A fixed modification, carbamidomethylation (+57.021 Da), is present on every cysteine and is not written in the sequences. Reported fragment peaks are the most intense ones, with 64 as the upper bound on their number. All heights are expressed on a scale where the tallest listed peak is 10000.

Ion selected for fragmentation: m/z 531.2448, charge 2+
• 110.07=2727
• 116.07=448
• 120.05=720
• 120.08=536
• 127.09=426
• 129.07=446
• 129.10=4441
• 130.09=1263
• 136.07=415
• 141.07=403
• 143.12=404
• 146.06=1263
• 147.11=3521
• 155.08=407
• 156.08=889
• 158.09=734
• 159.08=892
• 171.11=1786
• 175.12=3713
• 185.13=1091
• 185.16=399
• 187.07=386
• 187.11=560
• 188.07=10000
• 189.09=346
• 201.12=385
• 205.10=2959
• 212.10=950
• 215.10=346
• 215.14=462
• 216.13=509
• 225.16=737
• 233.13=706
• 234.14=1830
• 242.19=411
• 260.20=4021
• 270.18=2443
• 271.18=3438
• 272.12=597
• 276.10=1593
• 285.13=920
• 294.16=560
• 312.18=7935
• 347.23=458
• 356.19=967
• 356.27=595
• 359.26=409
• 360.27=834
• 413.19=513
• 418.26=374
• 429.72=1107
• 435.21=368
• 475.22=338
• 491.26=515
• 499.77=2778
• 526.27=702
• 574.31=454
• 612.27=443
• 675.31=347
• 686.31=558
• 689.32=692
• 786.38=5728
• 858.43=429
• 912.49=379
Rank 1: AGM(+15.99)PYVDHR
Confidence: 99%
Modified residues: oxidation on M3
Precursor error: -0.9 ppm
Cleavages seen: 5 of 8
Fragment annotation:
| m/z | ion |
|---|---|
| 175.12 | y1 |
| 312.18 | y2 |
| 526.27 | y4 |
| 786.38 | y6 |
| 129.07 | b2 |
| 276.10 | b3 |
| 158.09 | y1-17 |
| 294.16 | y2-18 |
| 212.10 | b3-64 |
| 686.31 | b7-64 |
| 475.22 | PYVD internal |
| 110.07 | imm. H |
| 136.07 | imm. Y |

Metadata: Proteolysis: trypsin. The measurements were made on Q Exactive. The peak lists were processed by MaxQuant, which moves fragments of known charge to their 1+ m/z.